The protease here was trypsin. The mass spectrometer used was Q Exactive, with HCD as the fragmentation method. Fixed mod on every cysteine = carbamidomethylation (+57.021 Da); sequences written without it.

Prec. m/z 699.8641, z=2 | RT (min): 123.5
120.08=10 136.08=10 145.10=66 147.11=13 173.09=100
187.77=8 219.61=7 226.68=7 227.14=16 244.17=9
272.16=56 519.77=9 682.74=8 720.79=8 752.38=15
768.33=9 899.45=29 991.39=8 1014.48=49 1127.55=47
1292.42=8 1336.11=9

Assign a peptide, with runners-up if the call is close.
  TAVLDFVDDYLK (99%)

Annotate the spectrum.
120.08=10 [F immonium] 136.08=10 [Y immonium] 145.10=66 [a2] 147.11=13 [y1] 173.09=100 [b2]
187.77=8 [none] 219.61=7 [none] 226.68=7 [none] 227.14=16 [none] 244.17=9 [a3]
272.16=56 [b3] 519.77=9 [none] 682.74=8 [none] 720.79=8 [none] 752.38=15 [y6]
768.33=9 [none] 899.45=29 [y7] 991.39=8 [none] 1014.48=49 [y8] 1127.55=47 [y9]
1292.42=8 [none] 1336.11=9 [none]

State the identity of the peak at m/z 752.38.
The ion observed at m/z 752.38 is y6. It represents the last 6 residues (VDDYLK), charge 1+.